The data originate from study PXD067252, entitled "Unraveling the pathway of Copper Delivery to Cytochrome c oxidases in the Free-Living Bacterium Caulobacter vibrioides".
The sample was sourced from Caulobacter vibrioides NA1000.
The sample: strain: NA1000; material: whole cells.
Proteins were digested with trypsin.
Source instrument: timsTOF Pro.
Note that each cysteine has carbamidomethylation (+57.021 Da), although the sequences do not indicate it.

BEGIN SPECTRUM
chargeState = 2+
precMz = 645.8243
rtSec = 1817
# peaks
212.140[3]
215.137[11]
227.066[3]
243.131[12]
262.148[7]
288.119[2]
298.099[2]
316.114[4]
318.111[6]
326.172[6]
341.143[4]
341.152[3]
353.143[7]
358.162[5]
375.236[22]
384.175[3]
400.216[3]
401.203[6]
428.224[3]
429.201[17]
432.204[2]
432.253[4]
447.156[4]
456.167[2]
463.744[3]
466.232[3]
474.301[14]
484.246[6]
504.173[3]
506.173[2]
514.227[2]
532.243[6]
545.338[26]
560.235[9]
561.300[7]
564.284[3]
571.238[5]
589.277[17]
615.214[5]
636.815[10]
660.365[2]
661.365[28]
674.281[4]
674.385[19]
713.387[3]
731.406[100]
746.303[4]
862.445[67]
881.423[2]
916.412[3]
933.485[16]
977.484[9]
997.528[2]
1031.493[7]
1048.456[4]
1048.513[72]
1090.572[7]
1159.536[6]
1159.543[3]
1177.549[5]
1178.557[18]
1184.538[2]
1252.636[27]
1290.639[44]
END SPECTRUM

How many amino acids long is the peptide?
12 amino acid residues.

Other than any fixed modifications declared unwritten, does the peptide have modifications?
Yes, namely deamidation on N3.

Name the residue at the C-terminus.
It is arginine (R).

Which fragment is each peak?
mz,ion
262.148,y2 +SR
375.236,y3 +I
474.301,y4 +V
545.338,y5 +A
674.385,y6 +E
731.406,y7 +G
862.445,y8 +M
933.485,y9 +A
1048.513,y10 +N(+0.98)
1177.549,y11 +E
589.277,y11^2
243.131,b2 +LE
358.162,b3 +N(+0.98)
429.201,b4 +A
560.235,b5 +M
746.303,b7 +GE
916.412,b9 +AV
713.387,y7-18
1031.493,y10-17
1159.543,y11-18
215.137,a2
401.203,a4
532.243,a5
636.815,p-18^2
1290.639,p
316.114,int. EN(+0.98)A
318.111,int. N(+0.98)AM
447.156,int. EN(+0.98)AM

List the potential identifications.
{"LEN(+0.98)AMGEAVISR": 0.99}